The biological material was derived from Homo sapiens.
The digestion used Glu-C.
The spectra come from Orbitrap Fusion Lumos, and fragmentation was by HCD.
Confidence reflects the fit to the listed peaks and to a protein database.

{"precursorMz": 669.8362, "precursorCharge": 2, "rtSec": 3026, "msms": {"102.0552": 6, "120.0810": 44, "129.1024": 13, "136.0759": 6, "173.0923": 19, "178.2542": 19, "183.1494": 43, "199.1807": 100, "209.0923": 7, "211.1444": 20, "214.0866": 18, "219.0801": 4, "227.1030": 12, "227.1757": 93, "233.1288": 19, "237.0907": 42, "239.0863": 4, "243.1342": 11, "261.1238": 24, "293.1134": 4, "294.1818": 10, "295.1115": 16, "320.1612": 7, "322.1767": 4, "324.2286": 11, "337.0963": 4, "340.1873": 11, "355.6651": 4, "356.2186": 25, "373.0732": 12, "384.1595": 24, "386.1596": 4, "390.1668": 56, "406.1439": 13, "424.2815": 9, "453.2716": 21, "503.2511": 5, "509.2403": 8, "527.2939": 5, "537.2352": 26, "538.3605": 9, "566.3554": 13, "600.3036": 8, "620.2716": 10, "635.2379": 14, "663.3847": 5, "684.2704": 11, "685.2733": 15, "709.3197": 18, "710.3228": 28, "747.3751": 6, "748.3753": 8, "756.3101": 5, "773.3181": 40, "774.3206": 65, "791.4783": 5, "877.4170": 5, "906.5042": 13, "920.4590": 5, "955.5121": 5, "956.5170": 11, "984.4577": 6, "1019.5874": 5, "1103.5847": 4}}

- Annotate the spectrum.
  237.0907 y(2) +M[+15.9949]A, 384.1595 y(3) +F, 773.3181 y(6) +PYE, 227.1757 b(2) +LL, 356.2186 b(3) +E, 453.2716 b(4) +P, 566.3554 b(5) +I, 955.5121 b(8) +PYE, 173.0923 y(2)-CH4SO, 219.0801 y(2)-H2O, 320.1612 y(3)-CH4SO, 709.3197 y(6)-CH4SO, 199.1807 a(2), 538.3605 a(5), 322.1767 internal LEP-H2O, 340.1873 internal LEP, 390.1668 internal PYE, 503.2511 internal IPYE, 537.2352 internal PYEF, 600.3036 internal PIPYE, 684.2704 internal PYEFM[+15.9949], 747.3751 internal PIPYEF, 102.0552 imm(E), 120.0810 imm(F), 136.0759 imm(Y)

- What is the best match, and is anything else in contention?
  LLEPIPYEFM[+15.9949]A (prob. 99%)

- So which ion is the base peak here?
  The signal at m/z 199.1807 corresponds to a(2), namely the first 2 residues (LL), charge 1+, minus CO.

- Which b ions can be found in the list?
  b2, b3, b4, b5 and b8.

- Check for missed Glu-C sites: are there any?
  The count is 1, after E8.

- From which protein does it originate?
  Large ribosomal subunit protein eL21 (RPL21, P46778), residues 150 to 160.